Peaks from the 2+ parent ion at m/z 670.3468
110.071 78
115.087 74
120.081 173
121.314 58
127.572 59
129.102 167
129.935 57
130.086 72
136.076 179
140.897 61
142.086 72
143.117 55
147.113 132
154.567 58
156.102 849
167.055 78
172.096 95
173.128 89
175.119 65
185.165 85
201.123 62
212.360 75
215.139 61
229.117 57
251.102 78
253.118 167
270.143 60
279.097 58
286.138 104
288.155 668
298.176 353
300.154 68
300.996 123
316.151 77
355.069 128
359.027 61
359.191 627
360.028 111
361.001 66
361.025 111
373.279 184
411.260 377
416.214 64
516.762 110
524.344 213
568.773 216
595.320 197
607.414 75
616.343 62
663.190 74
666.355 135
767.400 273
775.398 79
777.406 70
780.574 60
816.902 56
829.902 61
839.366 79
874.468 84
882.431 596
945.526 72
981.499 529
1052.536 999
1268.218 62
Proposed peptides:
  SK[Lactyl]AVDTAFSSVR - strong
Modifications: lactylation on K2
Calculated monoisotopic mass: 1338.6779 Da
Precursor mass error: +0.8 ppm
Intensity explained: 43%
Bond coverage: 7 of 11
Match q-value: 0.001
Peptide ends: one end was not made by the enzyme
Order not shown by the fragments: S1-K2, F8-V11
Fragment matches: immonium F = 120.081, y1 = 175.119, b2-H2O = 270.143, int(AVD) = 286.138, b2 = 288.155, int(VDT) = 316.151, b3 = 359.191, y5 = 595.320, y6 = 666.355, y7 = 767.400, y8 = 882.431, y9 = 981.499, y10 = 1052.536

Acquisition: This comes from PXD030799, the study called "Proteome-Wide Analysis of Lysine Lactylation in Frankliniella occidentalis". Sample origin: Frankliniella sp. BIOUG14947-G11. Proteins were proteolysed with trypsin. The instrument was Q Exactive HF, and the fragmentation method was HCD.